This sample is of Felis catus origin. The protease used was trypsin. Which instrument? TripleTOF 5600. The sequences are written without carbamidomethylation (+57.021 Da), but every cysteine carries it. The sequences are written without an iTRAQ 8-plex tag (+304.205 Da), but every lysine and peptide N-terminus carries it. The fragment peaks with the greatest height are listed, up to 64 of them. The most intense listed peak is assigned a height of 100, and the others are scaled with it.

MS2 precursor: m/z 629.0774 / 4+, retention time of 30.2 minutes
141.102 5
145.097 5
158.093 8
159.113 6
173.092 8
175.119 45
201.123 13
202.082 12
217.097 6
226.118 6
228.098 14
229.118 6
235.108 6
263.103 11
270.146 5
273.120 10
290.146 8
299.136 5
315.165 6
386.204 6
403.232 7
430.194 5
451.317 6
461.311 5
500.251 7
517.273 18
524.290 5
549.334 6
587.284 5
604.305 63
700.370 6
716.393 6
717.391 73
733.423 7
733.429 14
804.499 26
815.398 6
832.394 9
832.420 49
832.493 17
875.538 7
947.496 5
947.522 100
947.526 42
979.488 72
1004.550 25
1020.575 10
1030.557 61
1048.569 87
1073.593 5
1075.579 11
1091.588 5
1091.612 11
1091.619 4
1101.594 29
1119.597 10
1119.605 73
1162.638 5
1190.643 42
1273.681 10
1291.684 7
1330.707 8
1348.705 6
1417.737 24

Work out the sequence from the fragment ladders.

The precursor's neutral mass is 2512.280 Da, given m/z 629.0774 and charge 4+.

Start at 19.018 (water plus a proton) and follow the y series from the C-terminus:
y1 175.119: +156.101 = R
y2 290.146: +115.027 = D
y3 403.232: +113.086 = L/I
y4 517.273: +114.041 = N
y5 604.305: +87.032 = S
y6 717.391: +113.086 = L/I
y7 832.420: +115.029 = D
y8 979.488: +147.068 = F
What is left from the last y ion to MH+: 1533.80 = a stretch of undetermined residues

b series (read from the N-terminus; start 1.007, a proton):
b1 461.311: +460.304 = R with the terminal +304.21
b? 733.429: +272.118 = a stretch of undetermined residues
b? 832.493: +99.064 = V
b? 947.522: +115.029 = D
b? 1048.569: +101.047 = T
b? 1119.605: +71.036 = A
b? 1190.643: +71.038 = A
b? 1291.684: +101.041 = T
b? 1348.705: +57.021 = G

Given the precursor mass, the b ion at 1348.705 and the y ion at 979.488 break bonds that are 186.10 apart: maybe S + V; order not shown

Sequence with mass gaps: R[272.118]VDTAATG[186.10]FDLSNLDR. L = Leu or Ile.

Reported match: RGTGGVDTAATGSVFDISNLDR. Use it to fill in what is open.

GTGG accounts for the 272.118 gap (calc. 272.112).
SV accounts for the 186.10 gap (calc. 186.100).
Peptide mass: 2512.282 Da (calculated).

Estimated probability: 0.99
Peak assignments: {"int(TA-CO)": 145.097, "y1-NH3": 158.093, "int(TA)": 173.092, "y1": 175.119, "int(IS)": 201.123, "int(SN)": 202.082, "int(DI)": 229.118, "int(FD-CO)": 235.108, "int(FD)": 263.103, "y2-NH3": 273.120, "y2": 290.146, "int(ISN)": 315.165, "y3-NH3": 386.204, "y3": 403.232, "int(DISN)": 430.194, "b1": 461.311, "y4-NH3": 500.251, "y4": 517.273, "y5-NH3": 587.284, "y5": 604.305, "y6-NH3": 700.370, "b5-NH3": 716.393, "y6": 717.391, "b5": 733.429, "a6": 804.499, "y7-NH3": 815.398, "y16-H2O 2+": 832.394, "y7": 832.420, "b6": 832.493, "b7": 947.522, "y8": 979.488, "a8": 1020.575, "b8-H2O": 1030.557, "b8": 1048.569, "a9": 1091.612, "b9-H2O": 1101.594, "b9": 1119.605, "b10": 1190.643, "b11-H2O": 1273.681, "b11": 1291.684, "b12-H2O": 1330.707, "b12": 1348.705, "b13-H2O": 1417.737}